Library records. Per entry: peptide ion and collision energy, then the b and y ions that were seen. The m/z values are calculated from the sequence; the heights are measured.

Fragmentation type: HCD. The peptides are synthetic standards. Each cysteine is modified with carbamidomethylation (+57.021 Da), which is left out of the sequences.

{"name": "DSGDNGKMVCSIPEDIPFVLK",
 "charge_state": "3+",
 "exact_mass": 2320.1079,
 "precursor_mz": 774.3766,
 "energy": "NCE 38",
 "data": [[147.113,28,"y1"],[203.066,11,"b2"],[260.197,23,"y2"],[359.265,16,"y3"],[375.115,6,"b4"],[403.161,2,"b8++"],[489.158,5,"b5"],[506.334,6,"y4"],[529.300,25,"y9++"],[546.179,6,"b6"],[603.386,100,"y5"],[674.274,13,"b7"],[716.471,16,"y6"],[805.315,31,"b8"],[831.497,17,"y7"],[904.383,17,"b9"],[960.540,15,"y8"],[1057.593,55,"y9"],[1151.446,5,"b11"]]}

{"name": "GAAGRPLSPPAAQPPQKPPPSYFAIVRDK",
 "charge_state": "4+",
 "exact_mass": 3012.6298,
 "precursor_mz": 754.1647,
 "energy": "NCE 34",
 "data": [[129.066,11,"b2"],[147.113,12,"y1"],[200.103,9,"b3"],[312.185,3,"b7++"],[404.227,37,"b9++"],[413.226,14,"b5"],[418.241,6,"y3"],[424.753,11,"y7++"],[452.754,35,"b10++"],[488.272,38,"b11++"],[517.309,19,"y4"],[523.791,31,"b12++"],[581.658,5,"y15+++"],[587.820,10,"b13++"],[598.327,6,"y10++"],[614.009,27,"y16+++"],[623.362,10,"b7"],[630.393,23,"y5"],[646.854,15,"y11++"],[695.380,36,"y12++"],[701.430,32,"y6"],[710.394,66,"b8"],[736.404,10,"y20+++"],[759.427,5,"y13++"],[768.755,4,"y21+++"],[848.499,24,"y7"],[871.983,13,"y15++"],[920.509,100,"y16++"],[975.537,23,"b11"],[1011.562,7,"y8"],[1046.574,36,"b12"],[1174.633,35,"b13"],[1195.647,11,"y10"],[1292.700,9,"y11"],[1389.753,58,"y12"],[1517.848,4,"y13"]]}

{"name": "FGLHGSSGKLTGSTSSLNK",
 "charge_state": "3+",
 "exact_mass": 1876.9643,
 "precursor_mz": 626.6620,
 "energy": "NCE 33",
 "data": [[147.113,24,"y1"],[205.097,12,"b2"],[261.156,40,"y2"],[318.181,2,"b3"],[325.179,9,"y6++"],[374.240,12,"y3"],[436.225,33,"b9++"],[455.240,34,"b4"],[461.272,10,"y4"],[492.767,27,"b10++"],[512.262,20,"b5"],[543.291,19,"b11++"],[548.304,14,"y5"],[568.320,6,"y11++"],[599.294,12,"b6"],[615.317,9,"b13++"],[640.346,3,"y13++"],[649.352,26,"y6"],[683.862,7,"y14++"],[686.326,11,"b7"],[712.373,42,"y15++"],[736.384,24,"y7"],[743.347,31,"b8"],[752.873,9,"b16++"],[780.902,22,"y16++"],[793.405,83,"y8"],[809.415,3,"b17++"],[866.437,5,"b18++"],[871.442,43,"b9"],[894.453,100,"y9"],[984.526,3,"b10"],[1007.537,30,"y10"]]}